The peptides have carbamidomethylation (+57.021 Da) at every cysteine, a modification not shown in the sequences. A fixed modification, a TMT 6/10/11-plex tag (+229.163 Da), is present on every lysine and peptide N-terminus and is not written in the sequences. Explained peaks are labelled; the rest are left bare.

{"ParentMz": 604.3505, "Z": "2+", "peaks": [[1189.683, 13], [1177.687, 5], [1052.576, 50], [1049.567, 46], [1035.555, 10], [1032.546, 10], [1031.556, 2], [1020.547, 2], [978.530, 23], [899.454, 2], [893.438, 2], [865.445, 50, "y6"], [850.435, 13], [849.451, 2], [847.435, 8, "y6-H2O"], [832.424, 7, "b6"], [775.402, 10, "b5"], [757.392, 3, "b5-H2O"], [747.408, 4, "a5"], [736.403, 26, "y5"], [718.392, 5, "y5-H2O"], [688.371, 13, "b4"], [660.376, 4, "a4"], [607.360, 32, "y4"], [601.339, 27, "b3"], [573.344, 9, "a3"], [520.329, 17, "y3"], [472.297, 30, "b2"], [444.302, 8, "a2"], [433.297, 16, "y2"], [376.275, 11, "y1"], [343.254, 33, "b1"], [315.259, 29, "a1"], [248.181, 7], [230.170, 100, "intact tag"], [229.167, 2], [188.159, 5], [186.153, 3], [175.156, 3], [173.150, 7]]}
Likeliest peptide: IEESSGK, probability 99%
Modifications: only the fixed ones
Elemental formula: C46[13C]8H92N10[15N]2O18
Theoretical neutral mass: 1206.6862 Da
Precursor error: +0.2 ppm
Intensity explained: 68%
Backbone bonds with an ion: 6 of 6
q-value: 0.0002
Precursor neutral mass: 1206.686 Da
Order not fixed by the main ion series: none

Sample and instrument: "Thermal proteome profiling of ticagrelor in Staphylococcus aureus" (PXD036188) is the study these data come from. Source species: Staphylococcus aureus. Recorded for this sample: tmt mix: ticagrelor doses and temperatures (2D thermal proteome profiling). Peptides were generated by digestion with trypsin. Note that the instrument was Q Exactive.